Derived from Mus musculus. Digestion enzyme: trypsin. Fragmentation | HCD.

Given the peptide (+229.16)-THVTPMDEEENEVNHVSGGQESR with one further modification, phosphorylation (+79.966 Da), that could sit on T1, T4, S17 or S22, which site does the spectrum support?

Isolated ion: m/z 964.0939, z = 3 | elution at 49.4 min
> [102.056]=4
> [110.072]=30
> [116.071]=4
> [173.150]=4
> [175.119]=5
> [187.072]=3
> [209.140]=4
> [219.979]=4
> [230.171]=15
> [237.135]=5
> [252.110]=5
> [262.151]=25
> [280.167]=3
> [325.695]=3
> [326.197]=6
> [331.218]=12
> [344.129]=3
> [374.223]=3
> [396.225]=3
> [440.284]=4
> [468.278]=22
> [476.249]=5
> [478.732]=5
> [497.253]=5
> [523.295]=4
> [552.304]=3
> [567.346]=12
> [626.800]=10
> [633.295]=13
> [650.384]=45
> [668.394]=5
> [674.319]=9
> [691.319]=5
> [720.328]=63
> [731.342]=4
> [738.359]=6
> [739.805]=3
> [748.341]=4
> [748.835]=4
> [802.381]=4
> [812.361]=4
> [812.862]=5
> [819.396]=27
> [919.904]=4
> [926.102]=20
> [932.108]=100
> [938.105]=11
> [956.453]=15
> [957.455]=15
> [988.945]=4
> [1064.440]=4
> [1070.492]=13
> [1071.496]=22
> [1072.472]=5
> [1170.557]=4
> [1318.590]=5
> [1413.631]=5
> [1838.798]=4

A fit to b1 at 331.218, b2 at 468.278 and b3 at 567.346 is obtained with T4 and not with T1. Compatible with y7 at 720.328, y8 at 819.396 and y9 at 956.453: T4. Not compatible: S17. The ions y2 at 262.151, y7 at 720.328 and y8 at 819.396 fit T4 and not S22. The position is T4, as in (+229.16)-THVT(+79.97)PMDEEENEVNHVSGGQESR.

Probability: 99%
Assigned peaks:
175.119,y1
262.151,y2
633.295,y6
720.328,y7
819.396,y8
956.453,y9
478.732,y9 2+
1070.492,y10
331.218,b1
468.278,b2
567.346,b3
739.805,b10 2+
650.384,b4-H3PO4
325.695,b4-H3PO4 2+
374.223,b5-H3PO4 2+
497.253,b7-H3PO4 2+
812.361,b12-H3PO4 2+
440.284,a2
209.140,int HV-CO
237.135,int HV
252.110,int NH
344.129,int PMD
102.056,Imm-E
110.072,Imm-H
230.171,intact tag
812.862,b12-H3PO4 2+ 13C
957.455,y9 13C